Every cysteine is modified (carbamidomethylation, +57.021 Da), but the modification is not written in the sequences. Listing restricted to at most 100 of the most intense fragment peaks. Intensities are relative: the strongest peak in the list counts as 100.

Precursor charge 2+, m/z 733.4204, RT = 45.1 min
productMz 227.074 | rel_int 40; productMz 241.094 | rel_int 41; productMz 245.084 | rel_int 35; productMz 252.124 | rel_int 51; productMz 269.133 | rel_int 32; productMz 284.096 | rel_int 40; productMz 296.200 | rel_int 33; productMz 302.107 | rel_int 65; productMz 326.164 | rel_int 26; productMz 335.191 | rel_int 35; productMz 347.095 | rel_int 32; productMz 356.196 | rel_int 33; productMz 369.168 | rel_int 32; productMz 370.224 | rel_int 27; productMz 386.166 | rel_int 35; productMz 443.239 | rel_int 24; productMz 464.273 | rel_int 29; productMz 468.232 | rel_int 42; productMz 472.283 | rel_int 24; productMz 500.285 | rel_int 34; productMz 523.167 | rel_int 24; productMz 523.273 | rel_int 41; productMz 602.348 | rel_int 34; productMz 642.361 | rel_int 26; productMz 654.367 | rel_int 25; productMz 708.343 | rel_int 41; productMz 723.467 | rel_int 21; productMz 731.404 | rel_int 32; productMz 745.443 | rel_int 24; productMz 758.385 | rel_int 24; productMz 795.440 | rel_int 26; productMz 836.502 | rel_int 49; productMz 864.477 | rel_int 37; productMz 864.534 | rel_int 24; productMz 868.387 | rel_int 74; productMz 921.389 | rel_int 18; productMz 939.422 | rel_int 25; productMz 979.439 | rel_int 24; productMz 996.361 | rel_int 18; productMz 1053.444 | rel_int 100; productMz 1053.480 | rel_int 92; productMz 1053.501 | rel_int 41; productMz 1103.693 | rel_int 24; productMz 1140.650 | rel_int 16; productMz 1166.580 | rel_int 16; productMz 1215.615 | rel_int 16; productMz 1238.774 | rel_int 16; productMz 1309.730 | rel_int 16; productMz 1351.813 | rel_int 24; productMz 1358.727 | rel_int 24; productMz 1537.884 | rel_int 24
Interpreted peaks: y3 at 335.191, y6 at 602.348, b4 at 500.285, b6 at 654.367, b8 at 864.477, a4 at 472.283
Candidates:
1) ITREPGPLPGISTK (probable)
Mods: none; Calculated monoisotopic mass: 1464.8300 Da; Error: -2.6 ppm; Matched intensity: 11%; Bonds covered: 4 of 13; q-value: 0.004; Measured neutral mass: 1464.826 Da; Order taken from the database: I1-E4, P5-G6, P7-L8, P9-I11, S12-K14

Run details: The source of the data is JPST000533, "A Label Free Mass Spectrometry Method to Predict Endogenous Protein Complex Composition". The sample derives from Arabidopsis thaliana. Digestion enzyme: trypsin.